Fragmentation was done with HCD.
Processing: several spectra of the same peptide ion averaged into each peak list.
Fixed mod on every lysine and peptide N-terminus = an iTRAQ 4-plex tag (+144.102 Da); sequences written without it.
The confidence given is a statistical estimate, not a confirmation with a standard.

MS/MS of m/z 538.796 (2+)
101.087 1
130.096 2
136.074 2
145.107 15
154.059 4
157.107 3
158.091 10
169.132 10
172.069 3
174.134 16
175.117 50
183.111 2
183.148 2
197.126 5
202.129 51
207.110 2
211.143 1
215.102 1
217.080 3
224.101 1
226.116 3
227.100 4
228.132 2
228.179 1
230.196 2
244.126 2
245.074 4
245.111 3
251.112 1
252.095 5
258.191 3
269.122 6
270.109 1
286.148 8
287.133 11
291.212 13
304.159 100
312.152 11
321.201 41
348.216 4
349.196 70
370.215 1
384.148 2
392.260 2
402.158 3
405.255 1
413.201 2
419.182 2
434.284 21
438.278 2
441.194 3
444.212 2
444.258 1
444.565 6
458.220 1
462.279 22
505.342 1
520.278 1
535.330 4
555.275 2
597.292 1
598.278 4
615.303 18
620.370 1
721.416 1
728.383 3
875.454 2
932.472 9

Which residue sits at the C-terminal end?
Arginine [R].

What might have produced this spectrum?
GFIPVDER
Assignment confidence: 0.99

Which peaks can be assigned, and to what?
175.117 y1; 304.159 y2; 419.182 y3; 615.303 y5; 728.383 y6; 875.454 y7; 202.129 b1; 349.196 b2; 462.279 b3; 157.107 y1-H2O; 158.091 y1-NH3; 286.148 y2-H2O; 287.133 y2-NH3; 402.158 y3-NH3; 597.292 y5-H2O; 598.278 y5-NH3; 174.134 a1; 321.201 a2; 434.284 a3; 169.132 internal PV-CO; 183.148 internal IP-CO; 197.126 internal PV; 211.143 internal IP; 215.102 internal VD; 217.080 internal DE-CO; 245.074 internal DE; 312.152 internal PVD; 441.194 internal PVDE; 145.107 cleaved tag